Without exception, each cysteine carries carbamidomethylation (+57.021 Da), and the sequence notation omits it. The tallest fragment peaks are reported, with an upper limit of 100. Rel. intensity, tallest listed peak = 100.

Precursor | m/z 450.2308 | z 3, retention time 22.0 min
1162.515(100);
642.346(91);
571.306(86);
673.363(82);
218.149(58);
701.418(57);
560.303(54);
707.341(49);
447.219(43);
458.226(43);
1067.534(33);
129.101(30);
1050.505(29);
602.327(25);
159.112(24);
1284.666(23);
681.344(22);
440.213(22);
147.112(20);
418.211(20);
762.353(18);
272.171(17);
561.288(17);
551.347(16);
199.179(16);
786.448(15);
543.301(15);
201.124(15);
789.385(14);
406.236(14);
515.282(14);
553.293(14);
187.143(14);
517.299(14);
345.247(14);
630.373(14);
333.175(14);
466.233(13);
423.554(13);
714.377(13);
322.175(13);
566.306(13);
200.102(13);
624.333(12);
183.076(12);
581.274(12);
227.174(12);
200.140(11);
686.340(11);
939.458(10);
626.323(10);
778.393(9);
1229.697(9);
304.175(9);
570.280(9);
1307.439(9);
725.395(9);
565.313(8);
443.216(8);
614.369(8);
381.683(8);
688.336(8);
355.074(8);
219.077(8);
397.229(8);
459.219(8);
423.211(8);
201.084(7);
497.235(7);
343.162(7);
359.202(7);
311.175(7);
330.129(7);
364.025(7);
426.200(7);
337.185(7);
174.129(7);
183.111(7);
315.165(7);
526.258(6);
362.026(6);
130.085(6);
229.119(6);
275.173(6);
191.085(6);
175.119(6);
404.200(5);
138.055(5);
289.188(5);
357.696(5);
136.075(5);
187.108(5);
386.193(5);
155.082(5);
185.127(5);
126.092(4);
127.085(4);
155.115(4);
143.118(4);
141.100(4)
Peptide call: KAEELAM(+15.99)LNDAK 99%
Modifications: oxidation on M7 | Monoisotopic mass: 1347.6704 Da | Mass error: +0.1 ppm | Share of listed intensity explained: 41% | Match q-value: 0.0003 | Protein: Protein phosphatase 1 regulatory subunit 12B (Mbs, M9NEB2) | Location: 180-191 | Organism: Drosophila melanogaster | Precursor neutral mass: 1347.671 Da
Assignments: 147.11 = y_1, 218.15 = y_2, 333.18 = y_3, 447.22 = y_4, 560.30 = y_5, 707.34 = y_6, 200.14 = b_2, 458.23 = b_4, 571.31 = b_5, 642.35 = b_6, 789.39 = b_7, 129.10 = y_1-H2O, 130.09 = y_1-NH3, 201.12 = y_2-NH3, 315.17 = y_3-H2O, 714.38 = y_7-CH4SO, 183.11 = b_2-NH3, 311.18 = b_3-H2O, 440.21 = b_4-H2O, 553.29 = b_5-H2O, 624.33 = b_6-H2O, 386.19 = b_7-H2O++, 443.22 = b_8-NH3++, 1067.53 = b_10-CH4SO, 330.13 = AEE internal, 343.16 = LND internal

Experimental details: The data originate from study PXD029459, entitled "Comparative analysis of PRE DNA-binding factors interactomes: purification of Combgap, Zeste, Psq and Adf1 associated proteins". Species of origin: Drosophila melanogaster. Proteolysis: trypsin. Mass spectrometer: Orbitrap Fusion Lumos.